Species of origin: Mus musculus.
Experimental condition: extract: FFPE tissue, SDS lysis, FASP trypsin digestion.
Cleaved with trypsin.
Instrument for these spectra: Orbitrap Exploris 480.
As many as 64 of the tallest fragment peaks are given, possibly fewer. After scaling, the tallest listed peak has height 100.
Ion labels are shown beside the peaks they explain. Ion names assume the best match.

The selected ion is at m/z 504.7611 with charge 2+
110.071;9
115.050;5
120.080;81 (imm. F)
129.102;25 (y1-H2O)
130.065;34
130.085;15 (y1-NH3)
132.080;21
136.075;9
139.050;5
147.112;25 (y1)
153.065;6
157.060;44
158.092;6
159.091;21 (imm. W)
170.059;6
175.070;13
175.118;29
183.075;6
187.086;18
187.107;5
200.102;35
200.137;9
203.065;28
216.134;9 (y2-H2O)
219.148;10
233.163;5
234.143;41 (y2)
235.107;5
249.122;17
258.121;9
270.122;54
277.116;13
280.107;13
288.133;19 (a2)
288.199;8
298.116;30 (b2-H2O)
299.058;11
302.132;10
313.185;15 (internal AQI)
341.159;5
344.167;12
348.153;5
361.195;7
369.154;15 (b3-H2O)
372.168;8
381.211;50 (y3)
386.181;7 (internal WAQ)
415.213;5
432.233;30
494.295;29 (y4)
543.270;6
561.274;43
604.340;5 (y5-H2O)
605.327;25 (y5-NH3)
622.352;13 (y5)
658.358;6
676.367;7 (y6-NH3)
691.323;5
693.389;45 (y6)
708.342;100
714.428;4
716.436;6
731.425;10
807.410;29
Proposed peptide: EWAQIFSK (confident)
Chemical formula: C48H69N11O13; Source protein: Phospholipase B-like 1 (Plbd1, Q8VCI0); Position in protein: 339-346; Protein's organism: Mus musculus; Observed mass: 1007.508 Da